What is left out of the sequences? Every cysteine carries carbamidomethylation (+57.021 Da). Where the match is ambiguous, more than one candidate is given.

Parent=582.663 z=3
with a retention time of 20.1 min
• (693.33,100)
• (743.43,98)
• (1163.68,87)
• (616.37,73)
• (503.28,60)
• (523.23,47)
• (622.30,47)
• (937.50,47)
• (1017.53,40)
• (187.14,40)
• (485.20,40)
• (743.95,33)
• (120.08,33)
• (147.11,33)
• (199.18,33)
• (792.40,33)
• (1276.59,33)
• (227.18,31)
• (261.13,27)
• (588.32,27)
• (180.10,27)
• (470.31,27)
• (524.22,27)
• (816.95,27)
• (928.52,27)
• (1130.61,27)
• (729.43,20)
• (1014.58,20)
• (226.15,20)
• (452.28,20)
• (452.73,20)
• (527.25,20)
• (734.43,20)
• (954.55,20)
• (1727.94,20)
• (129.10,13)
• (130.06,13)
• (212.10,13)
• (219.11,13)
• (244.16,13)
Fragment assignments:
  147.11 y1
  226.15 y2-H2O
  261.13 b2
  452.73 b8++
  503.28 y5
  616.37 y6
  734.43 y14-H2O++
  743.43 y14++
  816.95 y15++
  1014.58 y10
  1017.53 b9
  1130.61 b10
Peptide candidates:
* IM(+15.99)TLEKGDLILTGTPK: 0.99
Modifications: oxidation on M2; Calculated monoisotopic mass: 1744.9645 Da; Bonds covered: 8 of 15; Observed mass: 1744.967 Da

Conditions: The proteins underwent trypsin digestion. Mass spectrometer used: TripleTOF 6600+.